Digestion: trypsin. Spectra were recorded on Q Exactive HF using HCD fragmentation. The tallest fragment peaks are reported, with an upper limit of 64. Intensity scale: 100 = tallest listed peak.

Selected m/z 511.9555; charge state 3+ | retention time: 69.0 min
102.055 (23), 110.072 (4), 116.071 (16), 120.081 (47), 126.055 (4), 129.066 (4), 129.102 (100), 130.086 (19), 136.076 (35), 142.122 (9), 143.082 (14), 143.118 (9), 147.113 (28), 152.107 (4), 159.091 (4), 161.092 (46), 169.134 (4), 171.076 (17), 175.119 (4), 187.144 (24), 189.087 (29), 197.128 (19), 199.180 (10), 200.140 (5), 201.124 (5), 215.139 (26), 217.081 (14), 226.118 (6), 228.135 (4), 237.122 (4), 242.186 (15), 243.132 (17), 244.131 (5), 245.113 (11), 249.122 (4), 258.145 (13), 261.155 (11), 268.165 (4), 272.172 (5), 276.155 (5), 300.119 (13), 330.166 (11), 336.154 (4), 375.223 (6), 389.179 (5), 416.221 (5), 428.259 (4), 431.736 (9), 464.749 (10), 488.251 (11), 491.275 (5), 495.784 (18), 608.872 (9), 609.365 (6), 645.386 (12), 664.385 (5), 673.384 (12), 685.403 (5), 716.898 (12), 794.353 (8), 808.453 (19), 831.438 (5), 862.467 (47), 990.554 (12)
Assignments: [(147.11, "y1"), (276.16, "y2"), (375.22, "y3"), (862.47, "y7"), (431.74, "y7^2"), (990.55, "y8"), (495.78, "y8^2"), (608.87, "y10^2"), (673.38, "y11^2"), (716.90, "y12^2"), (189.09, "b2"), (129.10, "y1-H2O"), (130.09, "y1-NH3"), (258.15, "y2-H2O"), (664.39, "y11-H2O^2"), (171.08, "b2-H2O"), (300.12, "b3-H2O"), (161.09, "a2"), (330.17, "int. SEI"), (389.18, "int. PQY"), (488.25, "int. PQYV"), (102.06, "E immonium"), (136.08, "Y immonium")]
Putative peptide: TSEIIKPQYVVEK
Confidence in the match: 99%
Lower-ranked matches: nothing close
Formula: C70H116N16O22
Calculated monoisotopic mass: 1532.8450 Da
Bonds covered: 8 of 12
Residues the ladder does not order: P7-V10